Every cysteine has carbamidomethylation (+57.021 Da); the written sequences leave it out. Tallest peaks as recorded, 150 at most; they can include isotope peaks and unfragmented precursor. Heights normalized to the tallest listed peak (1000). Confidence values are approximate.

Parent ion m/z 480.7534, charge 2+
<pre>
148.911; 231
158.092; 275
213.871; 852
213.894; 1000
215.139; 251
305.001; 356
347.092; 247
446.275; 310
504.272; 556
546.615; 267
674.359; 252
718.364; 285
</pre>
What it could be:
  ELDVLTDR (confidence 90%)
Modified residues: none | Error: -0.1 ppm | Backbone bonds with an ion: 2 of 7 | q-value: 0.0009 | From protein: Oxygen sensor histidine kinase response regulator DevS/DosS (devS, P9WGK3) | Location: 380-387 | Organism: Mycobacterium tuberculosis | Observed mass: 959.492 Da
Peaks accounted for: y4 at 504.27, y6 at 718.36, y1-17 at 158.09, a2 at 215.14

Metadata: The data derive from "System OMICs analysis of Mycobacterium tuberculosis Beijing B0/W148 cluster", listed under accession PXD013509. Sample origin: Mycobacterium tuberculosis. Conditions of this sample: material: cells; medium: Middlebrook 7H9 with OADC; extract: whole-cell lysate, in-gel trypsin digest. The digest was prepared with trypsin. Mass spectrometer used: Q Exactive.